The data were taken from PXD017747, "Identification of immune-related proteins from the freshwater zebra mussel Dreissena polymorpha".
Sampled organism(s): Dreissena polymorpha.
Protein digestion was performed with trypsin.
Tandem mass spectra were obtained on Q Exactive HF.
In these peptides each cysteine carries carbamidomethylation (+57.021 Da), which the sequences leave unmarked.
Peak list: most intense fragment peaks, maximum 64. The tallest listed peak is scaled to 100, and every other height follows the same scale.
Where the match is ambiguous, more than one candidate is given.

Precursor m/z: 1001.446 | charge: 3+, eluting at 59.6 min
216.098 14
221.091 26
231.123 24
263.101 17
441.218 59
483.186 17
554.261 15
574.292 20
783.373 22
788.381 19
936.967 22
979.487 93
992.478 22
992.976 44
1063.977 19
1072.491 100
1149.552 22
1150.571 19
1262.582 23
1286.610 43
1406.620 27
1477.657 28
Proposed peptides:
1. GYFDVYGGPPGTNAEAGSSGTAYVQDHER	strong, 90%
Modified residues: none; Formula: C130H184N36O47; Cleavages seen: 8 of 28; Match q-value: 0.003; Source protein: F5/8 type C domain-containing protein (DPMN_003957, A0A9D4MPW6); Location: 3704-3732; Precursor neutral mass: 3001.316 Da; Order not fixed by the main ion series: G1-Y2, F3-D4, V5-G8, P9-E15, G17-S18, S19-Y23, V24-D26, H27-R29
Labelled peaks: 216.098 (int(TN)); 221.091 (b2+); 263.101 (int(FD)); 441.218 (y3+); 483.186 (b4+); 783.373 (y6+); 1063.977 (y21-NH3++); 1072.491 (y21++); 1262.582 (y11+); 1406.620 (y13+); 1477.657 (y14+)